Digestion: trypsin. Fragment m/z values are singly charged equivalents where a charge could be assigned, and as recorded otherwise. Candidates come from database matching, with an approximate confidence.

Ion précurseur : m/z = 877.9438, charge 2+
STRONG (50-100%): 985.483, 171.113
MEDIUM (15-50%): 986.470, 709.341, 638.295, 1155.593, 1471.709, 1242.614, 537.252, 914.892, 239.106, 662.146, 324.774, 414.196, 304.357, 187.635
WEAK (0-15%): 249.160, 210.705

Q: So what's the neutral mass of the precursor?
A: Taking the proton mass 1.00728 off the m/z and then multiplying by 2 gives 1753.873 Da.

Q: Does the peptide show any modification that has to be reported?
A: No, there is none to report.

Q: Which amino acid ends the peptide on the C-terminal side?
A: Lysine (K).

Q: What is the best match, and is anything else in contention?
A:
  VALDNSGIYLATSSTDK (confidence 99%)

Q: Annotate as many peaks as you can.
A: 171.113: b2 | 414.196: int(ALDN) | 537.252: y5 | 638.295: y6 | 709.341: y7 | 985.483: y9 | 1155.593: y11 | 1242.614: y12 | 1471.709: y14

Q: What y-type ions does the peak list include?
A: y5, y6, y7, y9, y11, y12 and y14.

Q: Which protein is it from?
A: Uncharacterized protein LOC118280268 isoform X1 (LOC118280268, A0A9R0E2U8, Spodoptera frugiperda), residues 654 to 670; number of other genes with the same peptide: 2.

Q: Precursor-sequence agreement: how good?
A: That is an error of -0.2 ppm, since the calculated m/z is 877.9440.

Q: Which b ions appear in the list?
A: b2.